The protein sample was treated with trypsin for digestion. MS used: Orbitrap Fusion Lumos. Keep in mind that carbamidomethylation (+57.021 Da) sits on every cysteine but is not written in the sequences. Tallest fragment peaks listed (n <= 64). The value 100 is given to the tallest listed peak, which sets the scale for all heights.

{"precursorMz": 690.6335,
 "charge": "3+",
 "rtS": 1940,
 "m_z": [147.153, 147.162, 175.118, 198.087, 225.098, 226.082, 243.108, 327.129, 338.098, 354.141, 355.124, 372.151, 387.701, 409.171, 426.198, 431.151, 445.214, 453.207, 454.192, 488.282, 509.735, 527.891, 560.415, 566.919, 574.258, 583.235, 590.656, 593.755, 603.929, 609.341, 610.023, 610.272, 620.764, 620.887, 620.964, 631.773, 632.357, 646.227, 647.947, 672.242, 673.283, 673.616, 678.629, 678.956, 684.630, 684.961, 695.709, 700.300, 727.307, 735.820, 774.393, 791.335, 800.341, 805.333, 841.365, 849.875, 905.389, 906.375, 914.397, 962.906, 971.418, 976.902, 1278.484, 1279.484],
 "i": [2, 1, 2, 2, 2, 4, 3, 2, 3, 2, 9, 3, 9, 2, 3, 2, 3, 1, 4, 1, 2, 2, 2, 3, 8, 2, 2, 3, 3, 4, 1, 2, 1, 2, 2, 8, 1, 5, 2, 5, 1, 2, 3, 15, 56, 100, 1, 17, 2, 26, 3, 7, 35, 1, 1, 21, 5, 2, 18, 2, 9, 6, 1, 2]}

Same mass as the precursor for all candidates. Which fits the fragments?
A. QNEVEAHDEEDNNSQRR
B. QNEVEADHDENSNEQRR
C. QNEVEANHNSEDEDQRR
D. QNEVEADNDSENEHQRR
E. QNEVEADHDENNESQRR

Choice A (QNEVEAHDEEDNNSQRR). Series b and y, matched ions: 15 for A, 10 for B, 9 for C, 9 for D and 10 for E.

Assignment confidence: 0.99
Identified fragments: y1 175.118, y6 774.393, y6²⁺ 387.701, y7²⁺ 445.214, y8²⁺ 509.735, y9²⁺ 574.258, y10²⁺ 631.773, y11²⁺ 700.300, y12²⁺ 735.820, y13²⁺ 800.341, y14²⁺ 849.875, y14³⁺ 566.919, y15²⁺ 914.397, y16²⁺ 971.418, y16³⁺ 647.947, b2 243.108, b3 372.151, y12-NH3²⁺ 727.307, y14-NH3²⁺ 841.365, y16-NH3²⁺ 962.906, b2-H2O 225.098, b2-NH3 226.082, b3-H2O 354.141, b3-NH3 355.124, b4-H2O 453.207, b4-NH3 454.192, b5-NH3 583.235, b7-NH3 791.335, b11-H2O 1278.484, prec-H2O³⁺ 684.630, prec-NH3³⁺ 684.961, internal-DNNS 431.151